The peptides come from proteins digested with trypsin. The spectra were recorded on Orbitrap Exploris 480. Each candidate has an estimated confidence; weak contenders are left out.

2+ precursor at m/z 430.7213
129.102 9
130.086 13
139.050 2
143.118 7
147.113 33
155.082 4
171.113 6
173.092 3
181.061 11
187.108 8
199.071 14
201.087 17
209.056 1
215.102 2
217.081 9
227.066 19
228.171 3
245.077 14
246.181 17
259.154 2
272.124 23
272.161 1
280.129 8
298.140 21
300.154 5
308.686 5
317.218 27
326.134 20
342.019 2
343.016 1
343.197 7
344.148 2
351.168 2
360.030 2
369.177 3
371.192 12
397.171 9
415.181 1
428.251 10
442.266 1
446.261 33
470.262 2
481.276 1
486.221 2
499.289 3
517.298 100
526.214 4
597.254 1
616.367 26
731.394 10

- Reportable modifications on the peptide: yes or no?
  No.

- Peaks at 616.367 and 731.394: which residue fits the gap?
  Difference 115.027, in line with aspartate (D) (residue mass 115.027).

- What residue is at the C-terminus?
  The residue is lysine (K).

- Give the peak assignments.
  y5 517.298
y4 446.261
y1 147.113
y3 317.218
y6 616.367
internal AEA 272.124
b3-H2O 326.134
b2-H2O 227.066
internal AE 201.087
y2 246.181
b2 245.077
y1-NH3 130.086
internal VAEA 371.192
y7 731.394
y4-H2O 428.251
y1-H2O 129.102
b4-H2O 397.171
a2 217.081
internal DV-CO 187.108
internal VA-CO 143.118
internal VA 171.113
internal VAE 300.154
y6++ 308.686
b5-H2O 526.214
y5-H2O 499.289
internal AE-CO 173.092
y2-H2O 228.171
y5++ 259.154
internal DV 215.102
b3 344.148
b4 415.181
b6-H2O 597.254

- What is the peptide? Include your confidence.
  EDVAEAVK, 0.99

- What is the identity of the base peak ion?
  The signal at m/z 517.298 corresponds to y5, namely the last 5 residues (AEAVK), charge 1+.

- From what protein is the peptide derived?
  Formate dehydrogenase (AO090701000046, Q2U9F8, Aspergillus oryzae), residues 261 to 268.

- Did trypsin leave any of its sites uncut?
  Missed cleavages: none.